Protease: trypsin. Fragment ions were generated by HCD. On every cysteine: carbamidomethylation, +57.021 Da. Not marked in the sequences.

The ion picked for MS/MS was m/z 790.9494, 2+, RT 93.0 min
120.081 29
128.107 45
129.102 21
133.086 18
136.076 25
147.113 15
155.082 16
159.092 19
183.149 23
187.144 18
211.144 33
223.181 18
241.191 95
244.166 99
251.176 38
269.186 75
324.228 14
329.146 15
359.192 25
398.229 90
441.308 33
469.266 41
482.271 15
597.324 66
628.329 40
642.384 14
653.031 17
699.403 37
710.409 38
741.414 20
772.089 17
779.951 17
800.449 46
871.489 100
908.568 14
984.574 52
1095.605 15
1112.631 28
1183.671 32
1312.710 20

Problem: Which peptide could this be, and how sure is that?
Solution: (+42.01)-LLEAQIATGGIIDPK
Match probability: 99%

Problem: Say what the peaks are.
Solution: {"a(1)": 128.11, "y(1)-H2O": 129.10, "y(1)": 147.11, "a(2)": 241.19, "y(2)": 244.17, "b(2)-H2O": 251.18, "b(2)": 269.19, "EAQ internal": 329.15, "y(3)": 359.19, "b(3)": 398.23, "b(4)": 469.27, "b(5)": 597.32, "y(6)": 642.38, "y(7)": 699.40, "b(6)": 710.41, "y(8)": 800.45, "y(9)": 871.49, "y(10)": 984.57, "y(11)-NH3": 1095.61, "y(11)": 1112.63, "y(12)": 1183.67, "y(13)": 1312.71}

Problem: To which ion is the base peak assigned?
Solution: mz=871.489; ion=y(9); description=the last 9 residues (ATGGIIDPK), charge 1+

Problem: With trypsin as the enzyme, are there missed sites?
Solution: Missed cleavages: none.

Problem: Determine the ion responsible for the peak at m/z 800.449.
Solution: Ion y(8) is the peak at m/z 800.449: the last 8 residues (TGGIIDPK), charge 1+.